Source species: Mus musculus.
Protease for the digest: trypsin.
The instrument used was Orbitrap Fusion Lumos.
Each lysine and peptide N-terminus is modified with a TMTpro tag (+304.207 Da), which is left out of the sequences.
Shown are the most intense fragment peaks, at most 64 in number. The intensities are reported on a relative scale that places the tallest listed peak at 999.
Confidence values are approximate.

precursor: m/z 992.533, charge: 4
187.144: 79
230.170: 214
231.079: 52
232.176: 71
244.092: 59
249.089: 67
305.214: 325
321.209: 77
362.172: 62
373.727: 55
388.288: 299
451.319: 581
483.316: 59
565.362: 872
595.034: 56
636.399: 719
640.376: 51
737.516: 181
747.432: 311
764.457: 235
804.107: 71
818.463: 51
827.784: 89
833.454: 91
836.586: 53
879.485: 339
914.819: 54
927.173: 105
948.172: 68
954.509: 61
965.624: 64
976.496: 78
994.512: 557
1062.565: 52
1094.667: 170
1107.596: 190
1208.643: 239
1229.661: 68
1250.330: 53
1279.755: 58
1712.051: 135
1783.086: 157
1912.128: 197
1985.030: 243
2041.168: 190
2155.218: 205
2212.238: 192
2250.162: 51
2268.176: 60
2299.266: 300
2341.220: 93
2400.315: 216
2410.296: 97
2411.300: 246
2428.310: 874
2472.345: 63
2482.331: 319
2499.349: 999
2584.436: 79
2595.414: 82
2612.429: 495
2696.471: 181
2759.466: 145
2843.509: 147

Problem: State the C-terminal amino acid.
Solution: Lysine, K.

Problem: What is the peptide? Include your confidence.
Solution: KVEEANKAEENGSEALM[Oxidation]TLDDQANK
Certainty: 99%
Next best: none in contention

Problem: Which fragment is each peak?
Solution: b(15) (2499.349); b(14) (2428.310); y(2) (565.362); y(3) (636.399); y(1) (451.319); y(6) (994.512); b(16) (2612.429); y(5) (879.485); intact tag (305.214); b(15)-NH3 (2482.331); y(4)-NH3 (747.432); b(13) (2299.266); b(14)-NH3 (2411.300); y(8) (1208.643); y(4) (764.457); a(14) (2400.315); b(11) (2155.218); b(9) (1912.128); b(12) (2212.238); y(7) (1107.596); b(10) (2041.168); b(1) (737.516); b(4) (1094.667); b(8) (1783.086); b(18)-NH3 (2843.509); b(17) (2759.466); b(7) (1712.051); b(14)-H2O (2410.296); b(16)-NH3 (2595.414); a(16) (2584.436); y(6)-H2O (976.496); int M[Oxidation]T (249.089); b(3) (965.624); int LM[Oxidation]T (362.172); int EN (244.092); b(3)(2+) (483.316); b(6) (1279.755); b(8)(3+) (595.034); b(2) (836.586); int M[Oxidation]T-H2O (231.079); b(6)(2+) (640.376)

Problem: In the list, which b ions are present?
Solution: b1, b2, b3, b4, b6, b7, b8, b9, b10, b11, b12, b13, b14, b15, b16 and b17.

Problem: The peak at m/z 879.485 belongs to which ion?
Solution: The ion at m/z 879.485 is y(5), corresponding to the last 5 residues (DQANK), charge 1+.

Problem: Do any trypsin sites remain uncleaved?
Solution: Yes, 2; the enzyme did not cut after K1 and K7.